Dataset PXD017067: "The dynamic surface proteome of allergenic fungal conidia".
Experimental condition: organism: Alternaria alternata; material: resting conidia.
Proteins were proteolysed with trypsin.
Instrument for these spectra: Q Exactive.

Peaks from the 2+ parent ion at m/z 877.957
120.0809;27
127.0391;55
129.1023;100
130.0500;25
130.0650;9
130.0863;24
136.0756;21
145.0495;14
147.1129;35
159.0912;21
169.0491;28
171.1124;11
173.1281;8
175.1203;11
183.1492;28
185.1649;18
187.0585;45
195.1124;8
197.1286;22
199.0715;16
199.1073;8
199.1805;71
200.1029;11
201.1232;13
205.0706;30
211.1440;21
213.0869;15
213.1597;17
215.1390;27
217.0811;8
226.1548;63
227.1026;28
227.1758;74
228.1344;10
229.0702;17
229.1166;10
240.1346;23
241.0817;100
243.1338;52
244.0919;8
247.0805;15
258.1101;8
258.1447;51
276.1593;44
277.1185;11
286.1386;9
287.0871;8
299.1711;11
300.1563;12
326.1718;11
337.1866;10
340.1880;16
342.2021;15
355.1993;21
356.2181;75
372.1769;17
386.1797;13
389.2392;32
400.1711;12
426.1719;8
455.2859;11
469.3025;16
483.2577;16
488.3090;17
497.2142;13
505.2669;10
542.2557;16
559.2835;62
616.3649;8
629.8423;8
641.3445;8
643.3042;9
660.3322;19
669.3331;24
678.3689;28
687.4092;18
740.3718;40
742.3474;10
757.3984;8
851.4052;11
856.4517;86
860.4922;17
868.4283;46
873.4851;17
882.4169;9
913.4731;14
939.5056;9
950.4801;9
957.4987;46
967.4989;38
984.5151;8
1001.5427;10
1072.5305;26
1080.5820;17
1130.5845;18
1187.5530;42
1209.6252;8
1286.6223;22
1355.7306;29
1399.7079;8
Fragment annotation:
| m/z | ion |
|---|---|
| 175.1203 | y1+ +R |
| 559.2835 | y5+ |
| 660.3322 | y6+ +T |
| 856.4517 | y8+ +PV |
| 957.4987 | y9+ +T |
| 1072.5305 | y10+ +D |
| 1187.5530 | y11+ +D |
| 1286.6223 | y12+ +V |
| 1399.7079 | y13+ +L |
| 227.1758 | b2+ +LL |
| 356.2181 | b3+ +E |
| 469.3025 | b4+ +L |
| 542.2557 | y5-NH3+ |
| 643.3042 | y6-NH3+ |
| 199.1805 | a2+ |
| 342.2021 | int. ELV |
| 355.1993 | int. VTPG |
| 455.2859 | int. LELV |
ID: LLELVDDTPVTPGETR - 90%
PTMs: none | Chemical formula: C76H127N19O28 | Theoretical neutral mass: 1753.9098 Da | Explained intensity: 27% | Backbone bonds with an ion: 10 of 15 | Neutral mass: 1753.899 Da | Peptide ends: one end was not made by the enzyme | Stretches of unproven order: P9-V10, P12-T15